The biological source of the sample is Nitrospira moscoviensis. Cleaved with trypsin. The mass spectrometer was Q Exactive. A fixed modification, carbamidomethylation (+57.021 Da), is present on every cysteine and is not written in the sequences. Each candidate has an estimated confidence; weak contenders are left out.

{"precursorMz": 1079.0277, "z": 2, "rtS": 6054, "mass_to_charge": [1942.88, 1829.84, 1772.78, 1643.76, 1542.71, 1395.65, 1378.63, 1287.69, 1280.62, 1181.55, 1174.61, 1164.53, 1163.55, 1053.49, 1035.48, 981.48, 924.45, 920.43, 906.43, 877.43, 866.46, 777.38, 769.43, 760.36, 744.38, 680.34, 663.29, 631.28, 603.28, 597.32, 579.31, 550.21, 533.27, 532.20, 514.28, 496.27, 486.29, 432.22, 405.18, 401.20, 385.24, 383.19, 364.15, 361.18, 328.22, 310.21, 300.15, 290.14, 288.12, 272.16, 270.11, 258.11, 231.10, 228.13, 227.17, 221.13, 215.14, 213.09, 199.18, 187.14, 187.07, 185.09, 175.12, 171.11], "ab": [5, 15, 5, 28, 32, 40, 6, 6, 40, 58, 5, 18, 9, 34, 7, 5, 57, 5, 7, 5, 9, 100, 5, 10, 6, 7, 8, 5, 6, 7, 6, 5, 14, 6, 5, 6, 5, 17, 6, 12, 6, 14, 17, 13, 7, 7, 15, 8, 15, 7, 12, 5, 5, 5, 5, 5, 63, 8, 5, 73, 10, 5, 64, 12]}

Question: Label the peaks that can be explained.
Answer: 175.12 [y1 +R]; 290.14 [y2 +D]; 361.18 [y3 +A]; 432.22 [y4 +A]; 533.27 [y5 +T]; 680.34 [y6 +F]; 777.38 [y7 +P]; 924.45 [y8 +F]; 1053.49 [y9 +E]; 1181.55 [y10 +Q]; 1280.62 [y11 +V]; 1395.65 [y12 +D]; 1542.71 [y13 +F]; 1643.76 [y14 +T]; 1829.84 [y16 +GE]; 215.14 [b2 +TL]; 328.22 [b3 +L]; 385.24 [b4 +G]; 514.28 [b5 +E]; 877.43 [b8 +TFD]; 760.36 [y7-NH3]; 1035.48 [y9-H2O]; 1163.55 [y10-H2O]; 1164.53 [y10-NH3]; 1378.63 [y12-NH3]; 310.21 [b3-H2O]; 496.27 [b5-H2O]; 597.32 [b6-H2O]; 187.14 [a2]; 486.29 [a5]; 171.11 [int LG]; 187.07 [int GE]; 199.18 [int LL-CO]; 213.09 [int ET-H2O]; 227.17 [int LL]; 228.13 [int VQ]; 231.10 [int ET]; 258.11 [int QE]; 270.11 [int GET-H2O]; 288.12 [int GET]; 300.15 [int LGE]; 364.15 [int TFD]; 401.20 [int LGET]; 405.18 [int QEF]; 603.28 [int PFTAAD]

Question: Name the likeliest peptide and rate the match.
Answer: TLLGETFDVQEFPFTAADR [99%]

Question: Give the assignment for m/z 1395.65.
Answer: mz=1395.65; ion=y12; description=the last 12 residues (DVQEFPFTAADR), charge 1+